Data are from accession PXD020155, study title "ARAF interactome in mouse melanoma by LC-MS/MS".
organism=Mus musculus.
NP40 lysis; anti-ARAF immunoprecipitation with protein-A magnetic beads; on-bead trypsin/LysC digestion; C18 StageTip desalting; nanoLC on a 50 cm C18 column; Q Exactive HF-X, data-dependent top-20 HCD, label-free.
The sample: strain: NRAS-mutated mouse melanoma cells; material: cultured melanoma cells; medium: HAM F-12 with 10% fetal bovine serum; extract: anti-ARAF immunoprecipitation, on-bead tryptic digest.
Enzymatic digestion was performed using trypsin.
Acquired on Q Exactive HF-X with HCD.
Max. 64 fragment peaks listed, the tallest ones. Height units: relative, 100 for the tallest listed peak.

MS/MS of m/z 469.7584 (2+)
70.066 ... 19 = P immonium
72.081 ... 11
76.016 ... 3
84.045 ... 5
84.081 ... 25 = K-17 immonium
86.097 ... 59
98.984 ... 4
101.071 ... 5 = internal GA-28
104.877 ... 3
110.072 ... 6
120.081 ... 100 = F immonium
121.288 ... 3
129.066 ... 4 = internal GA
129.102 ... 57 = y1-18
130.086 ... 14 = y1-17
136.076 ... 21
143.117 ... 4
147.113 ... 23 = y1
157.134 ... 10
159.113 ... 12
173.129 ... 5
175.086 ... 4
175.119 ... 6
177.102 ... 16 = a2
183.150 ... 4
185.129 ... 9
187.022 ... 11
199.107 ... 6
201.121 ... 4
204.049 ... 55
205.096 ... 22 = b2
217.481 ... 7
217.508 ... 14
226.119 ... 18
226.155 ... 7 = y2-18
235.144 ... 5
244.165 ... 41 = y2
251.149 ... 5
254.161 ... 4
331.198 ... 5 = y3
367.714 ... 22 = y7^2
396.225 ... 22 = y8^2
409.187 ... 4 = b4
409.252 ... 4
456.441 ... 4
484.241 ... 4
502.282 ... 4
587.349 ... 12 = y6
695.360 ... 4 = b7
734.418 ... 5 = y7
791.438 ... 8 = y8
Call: FGFGAKSPK 99%
Chemical formula: C45H67N11O11
Calculated mass: 937.5022 Da
Mass error: +0.1 ppm
Matched intensity: 57%
Backbone bonds with an ion: 7 of 8
Protein's organism: Mus musculus
Residues whose order the peaks leave open: A5-K6